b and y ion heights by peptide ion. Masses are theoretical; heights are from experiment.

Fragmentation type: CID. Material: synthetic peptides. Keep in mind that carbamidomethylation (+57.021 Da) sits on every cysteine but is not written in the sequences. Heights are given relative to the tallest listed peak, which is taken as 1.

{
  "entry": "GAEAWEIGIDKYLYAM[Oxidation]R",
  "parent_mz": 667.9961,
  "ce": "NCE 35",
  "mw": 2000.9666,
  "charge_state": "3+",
  "data": {"258.108": [0.08, "b3"],"278.631": [0.11, "y4++"],"322.154": [0.03, "y2"],"329.146": [0.11, "b4"],"335.173": [0.07, "y5++"],"393.191": [0.20, "y3"],"416.705": [0.06, "y6++"],"480.752": [0.03, "y7++"],"515.225": [0.14, "b5"],"538.266": [0.20, "y8++"],"556.255": [0.58, "y4"],"585.793": [0.18, "b11++"],"594.808": [0.19, "y9++"],"623.318": [0.42, "y10++"],"644.267": [0.15, "b6"],"679.860": [0.27, "y11++"],"723.867": [0.71, "b13++"],"744.382": [0.36, "y12++"],"757.352": [0.24, "b7"],"805.398": [0.12, "b14++"],"814.373": [0.19, "b8"],"832.402": [0.26, "y6"],"837.421": [1.00, "y13++"],"840.917": [0.06, "b15++"],"872.940": [0.52, "y14++"],"914.435": [0.14, "b16++"],"927.457": [0.07, "b9"],"937.461": [0.34, "y15++"],"960.497": [0.03, "y7"],"1170.579": [0.07, "b11"],"1333.642": [0.07, "b12"],"1446.726": [0.02, "b13"]}
}

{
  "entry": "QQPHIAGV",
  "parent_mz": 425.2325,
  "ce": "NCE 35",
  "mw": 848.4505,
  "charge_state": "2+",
  "data": {"175.108": [0.50, "y2"],"246.145": [0.20, "y3"],"248.648": [0.02, "y5++"],"257.124": [0.15, "b2"],"297.174": [0.04, "y6++"],"302.664": [0.05, "b5++"],"338.182": [0.24, "b6++"],"354.177": [0.05, "b3"],"359.229": [0.10, "y4"],"361.203": [0.03, "y7++"],"366.693": [0.28, "b7++"],"491.236": [0.08, "b4"],"496.288": [0.03, "y5"],"593.341": [1.00, "y6"],"604.320": [0.10, "b5"],"675.357": [0.08, "b6"],"732.379": [0.06, "b7"]}
}

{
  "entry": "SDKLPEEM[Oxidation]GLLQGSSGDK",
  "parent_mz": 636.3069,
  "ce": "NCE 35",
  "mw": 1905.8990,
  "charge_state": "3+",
  "data": {"203.066": [0.01, "b2"],"262.140": [0.03, "y2"],"275.627": [0.03, "y6++"],"319.161": [0.05, "y3"],"331.161": [0.12, "b3"],"339.656": [0.06, "y7++"],"396.198": [0.14, "y8++"],"400.195": [0.02, "b7++"],"406.193": [0.11, "y4"],"444.245": [0.22, "b4"],"452.740": [0.03, "y9++"],"473.713": [0.13, "b8++"],"481.251": [0.08, "y10++"],"493.225": [0.15, "y5"],"502.224": [0.10, "b9++"],"541.298": [0.10, "b5"],"550.247": [1.00, "y6"],"554.769": [0.19, "y11++"],"558.766": [0.74, "b10++"],"615.308": [0.80, "b11++"],"619.290": [0.21, "y12++"],"670.341": [0.17, "b6"],"678.305": [0.59, "y7"],"679.337": [0.76, "b12++"],"683.811": [0.03, "y13++"],"707.848": [0.17, "b13++"],"732.338": [0.20, "y14++"],"751.364": [0.11, "b14++"],"788.880": [0.12, "y15++"],"791.389": [0.66, "y8"],"794.880": [0.08, "b15++"],"799.383": [0.10, "b7"],"823.391": [0.09, "b16++"],"852.927": [0.17, "y16++"],"880.904": [0.19, "b17++"],"904.473": [0.04, "y9"],"910.441": [0.04, "y17++"],"946.419": [0.05, "b8"],"961.495": [0.13, "y10"],"1003.440": [0.10, "b9"],"1108.530": [0.02, "y11"],"1116.524": [0.15, "b10"],"1229.608": [0.05, "b11"]}
}

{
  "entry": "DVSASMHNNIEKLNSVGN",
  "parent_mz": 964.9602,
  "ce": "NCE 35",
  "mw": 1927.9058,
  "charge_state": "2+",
  "data": {"302.135": [0.01, "b3"],"376.183": [0.03, "y4"],"460.204": [0.02, "b5"],"490.226": [0.06, "y5"],"591.244": [0.04, "b6"],"599.761": [0.05, "b11++"],"603.310": [0.06, "y6"],"663.809": [0.03, "b12++"],"669.842": [0.05, "y12++"],"720.351": [0.18, "b13++"],"728.303": [0.20, "b7"],"731.405": [0.24, "y7"],"735.362": [0.02, "y13++"],"777.372": [0.46, "b14++"],"778.878": [0.09, "y14++"],"814.396": [0.11, "y15++"],"820.888": [0.13, "b15++"],"842.346": [0.25, "b8"],"857.912": [0.21, "y16++"],"860.447": [0.19, "y8"],"870.423": [0.75, "b16++"],"898.933": [0.36, "b17++"],"907.447": [0.20, "y17++"],"956.389": [0.24, "b9"],"973.531": [0.04, "y9"],"1069.473": [0.82, "b10"],"1087.574": [0.09, "y10"],"1198.516": [1.00, "b11"],"1201.617": [0.19, "y11"],"1326.611": [0.27, "b12"],"1338.676": [0.17, "y12"],"1439.695": [0.14, "b13"],"1469.717": [0.04, "y13"],"1553.738": [0.13, "b14"],"1556.749": [0.04, "y14"],"1640.770": [0.02, "b15"]}
}

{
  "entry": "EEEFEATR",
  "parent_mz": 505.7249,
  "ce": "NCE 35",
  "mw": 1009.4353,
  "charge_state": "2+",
  "data": {"175.119": [0.09, "y1"],"259.092": [0.05, "b2"],"276.167": [0.37, "y2"],"347.204": [1.00, "y3"],"376.682": [0.09, "y6++"],"388.135": [0.06, "b3"],"476.246": [0.73, "y4"],"623.315": [0.33, "y5"],"664.246": [0.02, "b5"],"735.283": [0.01, "b6"],"752.357": [0.14, "y6"]}
}

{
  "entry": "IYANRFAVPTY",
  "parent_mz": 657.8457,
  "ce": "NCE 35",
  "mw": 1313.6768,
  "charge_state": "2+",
  "data": {"283.129": [0.04, "y2"],"380.182": [0.73, "y3"],"479.250": [0.07, "y4"],"516.785": [0.02, "b9++"],"567.309": [0.06, "b10++"],"618.336": [0.01, "b5"],"836.441": [0.09, "b7"],"935.510": [1.00, "b8"],"1038.537": [0.02, "y9"]}
}

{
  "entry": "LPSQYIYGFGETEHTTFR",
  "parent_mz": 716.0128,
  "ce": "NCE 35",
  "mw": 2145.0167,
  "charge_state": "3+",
  "data": {"211.144": [0.02, "b2"],"298.176": [0.02, "b3"],"322.187": [0.09, "y2"],"331.174": [0.09, "y5++"],"423.235": [0.11, "y3"],"426.235": [0.06, "b4"],"446.220": [0.13, "y7++"],"524.283": [0.17, "y4"],"539.252": [0.19, "y9++"],"589.298": [0.15, "b5"],"612.786": [0.64, "y10++"],"641.297": [0.47, "y11++"],"661.342": [0.26, "y5"],"702.382": [0.17, "b6"],"722.828": [0.38, "y12++"],"779.370": [0.57, "y13++"],"790.384": [0.09, "y6"],"811.878": [0.38, "b14++"],"860.902": [0.87, "y14++"],"862.402": [0.43, "b15++"],"865.445": [0.06, "b7"],"891.432": [0.17, "y7"],"922.467": [0.06, "b8"],"924.931": [0.34, "y15++"],"968.447": [1.00, "y16++"],"986.460": [0.06, "b17++"],"1016.974": [0.28, "y17++"],"1020.474": [0.04, "y8"],"1069.535": [0.04, "b9"],"1077.496": [0.13, "y9"],"1126.557": [0.04, "b10"],"1224.564": [0.04, "y10"],"1255.599": [0.04, "b11"],"1281.586": [0.09, "y11"],"1485.690": [0.02, "b13"]}
}

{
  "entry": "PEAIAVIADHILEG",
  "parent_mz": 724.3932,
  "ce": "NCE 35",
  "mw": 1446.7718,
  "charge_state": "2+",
  "data": {"227.103": [0.06, "b2"],"298.140": [0.10, "b3"],"318.166": [0.02, "y3"],"411.224": [0.10, "b4"],"482.261": [0.08, "b5"],"483.766": [0.02, "y9++"],"509.272": [0.21, "b10++"],"519.285": [0.01, "y10++"],"565.814": [0.48, "b11++"],"568.309": [0.07, "y5"],"575.827": [0.17, "y11++"],"581.329": [0.30, "b6"],"611.346": [0.17, "y12++"],"622.356": [0.34, "b12++"],"675.867": [0.08, "y13++"],"683.336": [0.10, "y6"],"686.877": [1.00, "b13++"],"694.413": [0.22, "b7"],"754.373": [0.18, "y7"],"765.451": [0.06, "b8"],"867.457": [0.25, "y8"],"880.477": [0.05, "b9"],"966.525": [0.14, "y9"],"1017.536": [0.10, "b10"],"1037.563": [0.19, "y10"],"1130.620": [0.21, "b11"],"1150.647": [0.05, "y11"],"1221.684": [0.08, "y12"],"1243.704": [0.27, "b12"]}
}